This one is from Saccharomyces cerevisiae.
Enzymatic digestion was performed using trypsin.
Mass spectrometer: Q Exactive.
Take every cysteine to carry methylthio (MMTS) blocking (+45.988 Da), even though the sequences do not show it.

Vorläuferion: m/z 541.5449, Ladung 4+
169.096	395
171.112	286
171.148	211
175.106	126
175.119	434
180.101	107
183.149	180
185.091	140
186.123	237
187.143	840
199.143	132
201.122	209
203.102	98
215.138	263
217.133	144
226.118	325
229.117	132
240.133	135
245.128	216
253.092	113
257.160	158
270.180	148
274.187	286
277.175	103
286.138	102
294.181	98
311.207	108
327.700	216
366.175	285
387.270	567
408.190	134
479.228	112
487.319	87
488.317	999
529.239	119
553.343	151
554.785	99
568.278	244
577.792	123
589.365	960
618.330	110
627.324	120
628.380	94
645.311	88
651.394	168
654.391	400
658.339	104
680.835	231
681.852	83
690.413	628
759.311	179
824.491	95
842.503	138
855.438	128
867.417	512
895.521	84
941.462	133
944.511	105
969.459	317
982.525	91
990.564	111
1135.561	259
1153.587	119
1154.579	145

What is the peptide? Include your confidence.
IDHYKPFYAPAGLTTTLVR (firm)

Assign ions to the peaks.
[(488.32, "y4"), (589.37, "y5"), (690.41, "y6"), (387.27, "y3"), (175.12, "y1"), (226.12, "internal PAG"), (274.19, "y2"), (366.18, "b3"), (1135.56, "b9"), (568.28, "b9²⁺"), (680.84, "b12²⁺"), (201.12, "a2"), (257.16, "y2-NH3"), (842.50, "y8-H2O"), (240.13, "internal APA"), (408.19, "internal PFY"), (229.12, "b2"), (529.24, "b4"), (479.23, "internal PFYA")]

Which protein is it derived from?
pH-response regulator protein palF/RIM8 (RIM8, P53179), residues 286 to 304.

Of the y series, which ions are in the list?
y1, y2, y3, y4, y5 and y6.

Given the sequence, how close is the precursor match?
Theoretical m/z 541.5454; mass error -0.9 ppm.

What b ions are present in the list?
b2, b3, b4, b9 and b12.